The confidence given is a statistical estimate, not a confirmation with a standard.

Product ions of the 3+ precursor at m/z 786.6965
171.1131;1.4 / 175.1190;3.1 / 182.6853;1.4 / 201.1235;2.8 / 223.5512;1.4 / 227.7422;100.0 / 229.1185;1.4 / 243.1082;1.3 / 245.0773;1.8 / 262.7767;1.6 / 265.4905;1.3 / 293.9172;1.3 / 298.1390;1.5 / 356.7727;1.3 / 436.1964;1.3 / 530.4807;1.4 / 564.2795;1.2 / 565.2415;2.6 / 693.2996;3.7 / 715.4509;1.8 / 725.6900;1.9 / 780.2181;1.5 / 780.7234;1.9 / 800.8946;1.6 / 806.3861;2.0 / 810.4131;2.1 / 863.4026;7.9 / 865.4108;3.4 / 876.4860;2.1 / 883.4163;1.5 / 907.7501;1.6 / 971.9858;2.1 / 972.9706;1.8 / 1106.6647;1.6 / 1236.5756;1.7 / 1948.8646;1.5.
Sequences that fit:
* EDVVTAC[Carbamidomethyl]YALMELGIQEC[Carbamidomethyl]TR: 90%
Modified residues: carbamidomethylation on C7 and carbamidomethylation on C18
Chemical formula: C98H160N26O35S3
Monoisotopic mass: 2357.0702 Da
Explained intensity: 14%
Cleavages seen: 8 of 19
Identified fragments: {"y1": 175.1190, "b2": 245.0773, "y3": 436.1964, "y4": 565.2415, "y5": 693.2996, "y6": 806.3861, "y7": 863.4026, "y10": 1236.5756}

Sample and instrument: Protein cleavage by trypsin. The peptide ions were fragmented by HCD.